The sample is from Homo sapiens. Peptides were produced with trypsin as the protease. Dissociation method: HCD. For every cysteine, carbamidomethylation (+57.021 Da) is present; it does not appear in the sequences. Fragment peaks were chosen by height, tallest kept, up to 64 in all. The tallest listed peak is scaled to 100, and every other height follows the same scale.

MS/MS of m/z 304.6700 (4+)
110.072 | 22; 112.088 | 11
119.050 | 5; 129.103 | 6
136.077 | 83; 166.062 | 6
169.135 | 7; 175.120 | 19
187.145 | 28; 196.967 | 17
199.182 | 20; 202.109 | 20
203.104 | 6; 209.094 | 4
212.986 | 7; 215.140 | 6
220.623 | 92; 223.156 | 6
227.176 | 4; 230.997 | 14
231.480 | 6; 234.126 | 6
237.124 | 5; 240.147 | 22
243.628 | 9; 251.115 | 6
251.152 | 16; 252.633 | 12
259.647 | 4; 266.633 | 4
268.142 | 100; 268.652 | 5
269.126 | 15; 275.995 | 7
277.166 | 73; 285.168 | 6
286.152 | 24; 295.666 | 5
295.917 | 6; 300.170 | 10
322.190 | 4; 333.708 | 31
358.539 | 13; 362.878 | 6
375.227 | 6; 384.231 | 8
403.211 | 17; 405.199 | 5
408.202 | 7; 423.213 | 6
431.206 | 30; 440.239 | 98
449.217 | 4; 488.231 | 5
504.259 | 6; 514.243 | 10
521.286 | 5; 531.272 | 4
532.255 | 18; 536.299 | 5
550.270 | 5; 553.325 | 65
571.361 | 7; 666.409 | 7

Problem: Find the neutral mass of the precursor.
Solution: Result 1214.651 Da; calc: (m/z − 1.00728) × 4.

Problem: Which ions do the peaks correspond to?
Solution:
y1 +R	175.120
y3 +HQ	440.239
y3(2+)	220.623
y4 +L	553.325
y4(2+)	277.166
y5 +I	666.409
y5(2+)	333.708
y6(2+) +T	384.231
y8(3+) +RY	362.878
b2 +ER	286.152
b3 +Y	449.217
b4 +T	550.270
b8(2+)	521.286
y2-H2O	285.168
y3-NH3	423.213
y4-NH3	536.299
y4-NH3(2+)	268.652
y6-H2O(2+)	375.227
b2-H2O	268.142
b2-NH3	269.126
b3-H2O	431.206
b4-H2O	532.255
b4-H2O(2+)	266.633
parent-H2O(4+)	300.170
int. TI-CO	187.145
int. IL-CO	199.182
int. TI	215.140
int. LH-CO	223.156
int. IL	227.176
int. LH	251.152
Imm-H	110.072
Imm-R-NH3	112.088
Imm-Y	136.077

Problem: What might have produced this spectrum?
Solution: ERYTILHQR
Confidence: 0.90

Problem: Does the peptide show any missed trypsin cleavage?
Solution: Total missed: 1 (after R2).

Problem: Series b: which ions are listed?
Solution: b2, b3, b4 and b8.